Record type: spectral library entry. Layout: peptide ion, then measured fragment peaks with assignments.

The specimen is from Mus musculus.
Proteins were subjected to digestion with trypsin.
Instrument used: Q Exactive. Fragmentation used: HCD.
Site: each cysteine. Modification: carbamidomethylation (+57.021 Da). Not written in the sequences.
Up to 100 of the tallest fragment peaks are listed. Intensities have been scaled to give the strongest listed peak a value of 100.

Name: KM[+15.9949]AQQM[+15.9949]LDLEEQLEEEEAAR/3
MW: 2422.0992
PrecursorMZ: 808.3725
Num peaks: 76
175.118 26 y1
195.076 7
197.128 6
200.091 6
201.123 9
215.138 8 internal-LE-CO
216.097 7
229.117 13 b4-H2O²⁺
233.128 12
240.097 17 internal-EQ-H2O
241.081 12 internal-EE-H2O
242.148 7 internal-QL
243.014 6
243.133 11 internal-LE
246.156 9 y2
258.107 10 internal-EQ
258.145 7
259.092 20 internal-EE
261.123 17
262.059 6
265.118 6
284.196 6
294.389 6
302.149 11 b5²⁺
302.870 25
302.891 11
310.139 13
317.192 22 y3
353.181 10
362.470 6
369.139 10
375.666 8 b6²⁺
407.192 14
411.901 6
411.938 7
412.155 6
446.234 23 y4
457.723 12
458.202 7 b4-NH3
475.233 10 b4
489.721 18 b8²⁺
492.256 7
575.277 37 y5
603.289 15 b5
610.786 7 b10²⁺
652.414 7
660.627 7
686.449 20
695.289 7
704.319 62 y6
716.309 7
717.278 6
720.349 6
750.325 8 b6
769.858 8
799.406 7 b7-CH4SO
815.350 19 y7-H2O
833.361 100 y7
851.440 9
878.395 13
946.447 72 y8
978.437 31 b8
1047.536 8
1057.485 15 y9-NH3
1074.501 28 y9
1091.517 13 b9
1103.535 8
1134.584 8
1185.541 11 y10-H2O
1203.546 25 y10
1220.565 13 b10
1285.603 14 b11-CH4SO
1332.595 18 y11
1349.617 14 b11
1631.751 8
1812.942 8
Match confidence: 0.99